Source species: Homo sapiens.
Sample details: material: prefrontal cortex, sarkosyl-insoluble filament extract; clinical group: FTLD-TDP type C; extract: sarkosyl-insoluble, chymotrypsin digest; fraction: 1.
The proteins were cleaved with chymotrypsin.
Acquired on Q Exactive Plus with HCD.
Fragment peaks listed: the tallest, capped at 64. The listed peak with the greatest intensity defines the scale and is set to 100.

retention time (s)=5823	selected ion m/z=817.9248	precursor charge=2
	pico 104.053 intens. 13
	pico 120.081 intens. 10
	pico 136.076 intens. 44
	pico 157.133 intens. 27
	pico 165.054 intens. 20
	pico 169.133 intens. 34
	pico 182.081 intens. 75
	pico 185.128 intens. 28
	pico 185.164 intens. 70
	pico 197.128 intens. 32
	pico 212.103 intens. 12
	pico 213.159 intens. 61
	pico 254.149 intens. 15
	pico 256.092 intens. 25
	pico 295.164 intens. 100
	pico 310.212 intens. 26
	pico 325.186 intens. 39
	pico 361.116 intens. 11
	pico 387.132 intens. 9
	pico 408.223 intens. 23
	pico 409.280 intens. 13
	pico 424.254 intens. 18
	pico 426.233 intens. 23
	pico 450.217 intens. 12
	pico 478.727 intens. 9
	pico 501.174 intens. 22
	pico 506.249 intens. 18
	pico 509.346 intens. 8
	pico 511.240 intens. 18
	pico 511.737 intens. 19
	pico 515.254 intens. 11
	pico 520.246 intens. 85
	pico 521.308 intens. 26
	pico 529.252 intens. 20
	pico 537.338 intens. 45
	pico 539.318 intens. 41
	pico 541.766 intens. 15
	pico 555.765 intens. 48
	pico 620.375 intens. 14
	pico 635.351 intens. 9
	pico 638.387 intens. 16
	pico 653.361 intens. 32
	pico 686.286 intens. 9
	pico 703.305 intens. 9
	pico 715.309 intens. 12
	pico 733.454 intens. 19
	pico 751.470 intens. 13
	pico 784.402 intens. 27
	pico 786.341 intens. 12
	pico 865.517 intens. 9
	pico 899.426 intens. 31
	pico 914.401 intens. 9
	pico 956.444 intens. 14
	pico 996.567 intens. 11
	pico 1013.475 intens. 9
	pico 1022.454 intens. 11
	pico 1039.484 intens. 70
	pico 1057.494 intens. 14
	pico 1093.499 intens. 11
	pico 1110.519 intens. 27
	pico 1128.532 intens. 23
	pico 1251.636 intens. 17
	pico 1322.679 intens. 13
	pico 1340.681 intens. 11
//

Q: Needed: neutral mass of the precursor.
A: 1633.835 Da [(m/z − 1.00728) × 2].

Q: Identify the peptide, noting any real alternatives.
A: VLPVGATINMDGTALY
Match confidence: 99%
Other possibilities: -

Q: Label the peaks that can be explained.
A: {"imm(M)": 104.053, "imm(Y)": 136.076, "y1": 182.081, "a2": 185.164, "b2": 213.159, "int(PVG)": 254.149, "y2": 295.164, "b3": 310.212, "int(PVGA)": 325.186, "int(NMD)": 361.116, "b4": 409.280, "int(PVGAT)": 426.233, "a6": 509.346, "b6": 537.338, "int(PVGATI)": 539.318, "b7-H2O": 620.375, "b7": 638.387, "b8-H2O": 733.454, "b8": 751.470, "b9": 865.517, "b13-H2O": 1251.636, "b14-H2O": 1322.679, "b14": 1340.681}

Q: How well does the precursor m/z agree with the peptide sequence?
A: Against the calculated m/z of 817.9265, the error is -2.1 ppm.